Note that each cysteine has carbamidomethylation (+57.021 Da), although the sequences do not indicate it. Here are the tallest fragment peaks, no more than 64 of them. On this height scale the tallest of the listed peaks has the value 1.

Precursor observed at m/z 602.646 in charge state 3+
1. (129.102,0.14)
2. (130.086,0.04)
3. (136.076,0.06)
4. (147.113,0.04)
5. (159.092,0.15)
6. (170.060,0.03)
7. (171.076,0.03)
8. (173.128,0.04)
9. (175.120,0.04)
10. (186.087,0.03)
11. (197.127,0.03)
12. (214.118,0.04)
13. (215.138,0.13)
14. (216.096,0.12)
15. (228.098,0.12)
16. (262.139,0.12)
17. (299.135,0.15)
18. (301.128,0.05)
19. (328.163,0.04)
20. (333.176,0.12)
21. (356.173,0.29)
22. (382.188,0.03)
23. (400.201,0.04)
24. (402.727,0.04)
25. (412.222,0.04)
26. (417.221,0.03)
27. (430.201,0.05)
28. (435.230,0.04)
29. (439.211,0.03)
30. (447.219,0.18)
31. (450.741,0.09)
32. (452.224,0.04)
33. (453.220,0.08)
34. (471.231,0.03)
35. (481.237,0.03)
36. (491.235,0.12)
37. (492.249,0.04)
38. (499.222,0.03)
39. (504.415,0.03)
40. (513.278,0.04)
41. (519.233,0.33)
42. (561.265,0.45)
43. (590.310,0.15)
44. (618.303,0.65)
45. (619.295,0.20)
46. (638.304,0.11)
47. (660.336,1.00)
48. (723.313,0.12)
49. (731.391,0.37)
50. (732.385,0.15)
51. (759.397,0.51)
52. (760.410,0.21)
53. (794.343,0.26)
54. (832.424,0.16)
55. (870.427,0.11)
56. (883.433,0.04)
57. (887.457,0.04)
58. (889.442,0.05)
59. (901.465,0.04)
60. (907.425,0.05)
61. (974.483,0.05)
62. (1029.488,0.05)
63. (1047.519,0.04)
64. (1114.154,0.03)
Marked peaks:
147.113: y1
262.139: y2
333.176: y3
447.219: y4
561.265: y5
660.336: y6
759.397: y7
887.457: y8
974.483: y9
356.173: b3
519.233: b4
618.303: b5
731.391: b6
832.424: b7
1047.519: b9
129.102: y1-H2O
130.086: y1-NH3
430.201: y4-NH3
870.427: y8-NH3
435.230: y8-H2O^2+
901.465: b8-H2O
590.310: a5
186.087: int. NA
197.127: int. IT-H2O
214.118: int. VN
215.138: int. IT
216.096: int. SQ
301.128: int. HY
328.163: int. VNN
471.231: int. AHYV
513.278: int. HYVI
136.076: Imm-Y
Proposed peptides:
#1 FAHYVITSQVVNNADK	firm
Modified residues: none; Elemental formula: C81H124N22O25; Calculated mass: 1804.9108 Da; Residues the ladder does not order: F1-H3

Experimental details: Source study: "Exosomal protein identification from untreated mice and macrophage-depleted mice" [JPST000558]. In terms of species, the sample is from Mus musculus. Proteolysis: trypsin. Run on Q Exactive.